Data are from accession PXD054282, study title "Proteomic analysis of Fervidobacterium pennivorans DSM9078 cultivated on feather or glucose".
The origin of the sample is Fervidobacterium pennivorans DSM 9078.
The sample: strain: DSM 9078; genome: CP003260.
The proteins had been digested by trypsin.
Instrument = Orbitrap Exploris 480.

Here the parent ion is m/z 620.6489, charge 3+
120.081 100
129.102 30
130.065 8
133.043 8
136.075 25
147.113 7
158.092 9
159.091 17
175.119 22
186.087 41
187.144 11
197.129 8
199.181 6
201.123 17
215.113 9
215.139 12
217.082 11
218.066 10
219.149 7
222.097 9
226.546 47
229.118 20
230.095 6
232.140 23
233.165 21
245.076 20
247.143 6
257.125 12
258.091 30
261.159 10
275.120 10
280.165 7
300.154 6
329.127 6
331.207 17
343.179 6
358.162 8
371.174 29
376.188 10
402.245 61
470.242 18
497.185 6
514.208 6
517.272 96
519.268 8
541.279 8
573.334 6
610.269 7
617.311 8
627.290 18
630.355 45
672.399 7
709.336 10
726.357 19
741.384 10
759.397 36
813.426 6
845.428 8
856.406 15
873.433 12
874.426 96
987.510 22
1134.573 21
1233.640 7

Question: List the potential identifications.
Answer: ANAPC[+57.0215]IVFIDEIDAVGR
Certainty: confident

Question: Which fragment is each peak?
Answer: 175.119 [y1], 232.140 [y2], 331.207 [y3], 402.245 [y4], 517.272 [y5], 630.355 [y6], 759.397 [y7], 874.426 [y8], 987.510 [y9], 1134.573 [y10], 1233.640 [y11], 186.087 [b2], 257.125 [b3], 514.208 [b5], 627.290 [b6], 726.357 [b7], 873.433 [b8], 215.113 [y2-NH3], 741.384 [y7-H2O], 497.185 [b5-NH3], 610.269 [b6-NH3], 709.336 [b7-NH3], 856.406 [b8-NH3], 158.092 [a2], 845.428 [a8], 201.123 [ID-CO internal], 217.082 [DE-CO internal], 219.149 [VF-CO internal], 229.118 [ID internal], 230.095 [PC[+57.0215]-CO internal], 233.165 [FI-CO internal], 245.076 [DE internal], 247.143 [VF internal], 258.091 [PC[+57.0215] internal], 261.159 [FI internal], 300.154 [IDA internal], 329.127 [APC[+57.0215] internal], 358.162 [IDE internal], 371.174 [PC[+57.0215]I internal], 376.188 [FID internal], 470.242 [PC[+57.0215]IV internal], 617.311 [PC[+57.0215]IVF internal], 120.081 [imm F], 133.043 [imm C(cam)]

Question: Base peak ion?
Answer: The peak at m/z 120.081 belongs to imm F, i.e. the immonium ion of phenylalanine.

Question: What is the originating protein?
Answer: ATP-dependent zinc metalloprotease FtsH (ftsH, H9UAJ7), residues 250 to 266.

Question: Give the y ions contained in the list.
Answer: y1, y2, y3, y4, y5, y6, y7, y8, y9, y10 and y11.

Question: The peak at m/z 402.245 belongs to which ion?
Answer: The peak at m/z 402.245 is y4: the last 4 residues (AVGR), charge 1+.